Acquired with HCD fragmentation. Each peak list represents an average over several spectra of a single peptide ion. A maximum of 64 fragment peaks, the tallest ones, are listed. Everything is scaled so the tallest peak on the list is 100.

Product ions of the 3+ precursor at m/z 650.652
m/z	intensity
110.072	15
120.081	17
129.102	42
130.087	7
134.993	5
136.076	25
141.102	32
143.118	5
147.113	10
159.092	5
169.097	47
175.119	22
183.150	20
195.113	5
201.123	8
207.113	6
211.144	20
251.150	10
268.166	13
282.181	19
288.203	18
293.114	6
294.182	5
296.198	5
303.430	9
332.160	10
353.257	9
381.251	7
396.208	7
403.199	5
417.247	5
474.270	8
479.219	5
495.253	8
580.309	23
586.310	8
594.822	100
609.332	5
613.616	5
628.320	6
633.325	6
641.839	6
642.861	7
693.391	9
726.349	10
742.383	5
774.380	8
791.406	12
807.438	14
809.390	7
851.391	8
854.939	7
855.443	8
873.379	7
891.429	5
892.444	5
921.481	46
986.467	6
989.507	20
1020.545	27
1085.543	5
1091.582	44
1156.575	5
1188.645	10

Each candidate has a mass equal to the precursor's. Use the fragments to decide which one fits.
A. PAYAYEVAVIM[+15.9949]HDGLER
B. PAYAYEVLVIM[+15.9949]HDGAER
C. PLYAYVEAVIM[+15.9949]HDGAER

A.

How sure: 99%
Assigned peaks:
immonium H: 110.072
immonium Y: 136.076
a2: 141.102
b2: 169.097
y1: 175.119
b3: 332.160
b4: 403.199
y3: 417.247
y4: 474.270
y11++: 628.320
y6: 726.349
y13-CH4SO++: 742.383
y13++: 774.380
y7-CH4SO: 809.390
y7: 873.379
y15++: 891.429
y8: 986.467
y9: 1085.543
y10: 1156.575